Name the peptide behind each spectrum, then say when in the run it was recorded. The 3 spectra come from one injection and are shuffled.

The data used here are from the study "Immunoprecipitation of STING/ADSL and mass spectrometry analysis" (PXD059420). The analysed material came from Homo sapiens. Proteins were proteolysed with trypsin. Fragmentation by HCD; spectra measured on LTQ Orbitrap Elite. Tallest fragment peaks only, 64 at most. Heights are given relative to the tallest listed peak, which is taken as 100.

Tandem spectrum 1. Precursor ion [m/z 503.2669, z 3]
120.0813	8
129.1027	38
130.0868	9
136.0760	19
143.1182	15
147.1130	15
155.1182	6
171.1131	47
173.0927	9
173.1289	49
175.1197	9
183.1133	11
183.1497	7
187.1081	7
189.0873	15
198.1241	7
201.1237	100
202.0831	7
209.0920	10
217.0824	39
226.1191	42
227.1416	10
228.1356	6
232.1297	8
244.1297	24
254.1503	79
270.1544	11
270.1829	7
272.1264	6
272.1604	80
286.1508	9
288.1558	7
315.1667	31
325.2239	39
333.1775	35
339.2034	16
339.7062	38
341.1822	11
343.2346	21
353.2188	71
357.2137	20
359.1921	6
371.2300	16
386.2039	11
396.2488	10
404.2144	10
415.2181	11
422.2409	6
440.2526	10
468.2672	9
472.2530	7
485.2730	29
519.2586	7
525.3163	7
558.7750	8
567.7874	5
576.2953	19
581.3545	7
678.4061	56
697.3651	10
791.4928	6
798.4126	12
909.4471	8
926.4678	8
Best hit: DKLPQQTGDHAGIK (0.99)
Fragment annotation:
- b2-H2O, 226.1191
- y1-H2O, 129.1027
- b2, 244.1297
- b3, 357.2137
- y11 2+, 576.2953
- b3-H2O, 339.2034
- y4-NH3, 371.2300
- y1, 147.1130
- y8, 798.4126
- y7, 697.3651
- y1-NH3, 130.0868
- y9, 926.4678
- y9-NH3, 909.4471
- y5, 525.3163
- y10-NH3 2+, 519.2586
- y11-NH3 2+, 567.7874
Recorded at 24.3 min

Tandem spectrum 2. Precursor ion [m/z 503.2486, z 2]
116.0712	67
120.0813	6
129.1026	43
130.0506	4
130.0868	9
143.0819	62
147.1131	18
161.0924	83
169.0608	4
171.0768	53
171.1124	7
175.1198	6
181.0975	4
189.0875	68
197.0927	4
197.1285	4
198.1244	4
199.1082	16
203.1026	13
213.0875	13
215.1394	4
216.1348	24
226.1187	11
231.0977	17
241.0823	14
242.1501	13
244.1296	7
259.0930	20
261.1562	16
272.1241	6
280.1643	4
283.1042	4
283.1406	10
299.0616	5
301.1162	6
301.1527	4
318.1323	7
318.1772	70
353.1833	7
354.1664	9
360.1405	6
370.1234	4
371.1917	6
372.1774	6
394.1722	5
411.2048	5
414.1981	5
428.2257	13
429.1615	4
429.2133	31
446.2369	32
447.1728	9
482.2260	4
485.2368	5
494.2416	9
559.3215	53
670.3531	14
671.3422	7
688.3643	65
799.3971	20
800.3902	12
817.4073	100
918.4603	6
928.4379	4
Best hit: STEELQGNK (0.99)
Fragment annotation:
- y7, 817.4073
- a2, 161.0924
- y3, 318.1772
- b2, 189.0875
- y6, 688.3643
- b2-H2O, 171.0768
- y5, 559.3215
- y1-H2O, 129.1026
- y4, 446.2369
- y4-NH3, 429.2133
- y7-H2O, 799.3971
- internal EE, 259.0930
- y1, 147.1131
- internal TE, 231.0977
- y2, 261.1562
- internal EE-H2O, 241.0823
- y6-H2O, 670.3531
- internal TE-CO, 203.1026
- y4-H2O, 428.2257
- internal LQ, 242.1501
- internal TE-H2O, 213.0875
- internal EEL-H2O, 354.1664
- prec-H2O 2+, 494.2416
- y1-NH3, 130.0868
- b4, 447.1728
- internal ELQ-H2O, 353.1833
- y2-NH3, 244.1296
- y6-NH3, 671.3422
- b3, 318.1323
- internal ELQ, 371.1917
- internal TEE, 360.1405
- internal EEL, 372.1774
- y8, 918.4603
- b4-H2O, 429.1615
- y5 2+, 280.1643
- y3-NH3, 301.1527
Recorded at 47.8 min

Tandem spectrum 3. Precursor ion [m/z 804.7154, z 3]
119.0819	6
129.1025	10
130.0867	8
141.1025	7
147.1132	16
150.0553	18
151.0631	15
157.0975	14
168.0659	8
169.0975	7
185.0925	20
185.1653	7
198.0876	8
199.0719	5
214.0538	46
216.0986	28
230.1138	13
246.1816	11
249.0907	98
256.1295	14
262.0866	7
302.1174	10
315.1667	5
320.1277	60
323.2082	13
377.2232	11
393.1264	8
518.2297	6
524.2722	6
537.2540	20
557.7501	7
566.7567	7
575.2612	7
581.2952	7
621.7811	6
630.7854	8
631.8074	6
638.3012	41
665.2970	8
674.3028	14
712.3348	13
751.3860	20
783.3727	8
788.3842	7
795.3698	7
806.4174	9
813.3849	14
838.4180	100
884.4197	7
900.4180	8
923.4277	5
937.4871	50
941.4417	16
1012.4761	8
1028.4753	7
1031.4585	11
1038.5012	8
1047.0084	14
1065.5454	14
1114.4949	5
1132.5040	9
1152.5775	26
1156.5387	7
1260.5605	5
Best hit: TM(ox)APPKEEMTQSQVSITC(cam)MVK (0.99)
Fragment annotation:
- y7, 838.4180
- b2, 249.0907
- b3, 320.1277
- y8, 937.4871
- y5, 638.3012
- internal QS, 216.0986
- y10, 1152.5775
- y6, 751.3860
- y4, 537.2540
- b2-CH4SO, 185.0925
- y1, 147.1132
- y16-NH3 2+, 941.4417
- y18 2+, 1047.0084
- b3-CH4SO, 256.1295
- b12 2+, 674.3028
- y9, 1065.5454
- internal PPKEEM, 712.3348
- internal PPK, 323.2082
- internal TQ, 230.1138
- b9, 1031.4585
- y3, 377.2232
- y2, 246.1816
- y1-H2O, 129.1025
- b3-H2O, 302.1174
- b10, 1132.5040
- internal TC(cam)M, 393.1264
- b12-H2O 2+, 665.2970
- b8, 900.4180
- y18-NH3 2+, 1038.5012
- b11 2+, 630.7854
- y1-NH3, 130.0867
- internal QS-H2O, 198.0876
- b10-H2O 2+, 557.7501
- internal PPKEE, 581.2952
- internal AP-CO, 141.1025
- b10 2+, 566.7567
- internal AP, 169.0975
- internal TC(cam), 262.0866
- b11-H2O 2+, 621.7811
- y9-H2O 2+, 524.2722
- internal KEEM, 518.2297
- internal SQV, 315.1667
- b10-H2O, 1114.4949
- b11, 1260.5605
Recorded at 33.5 min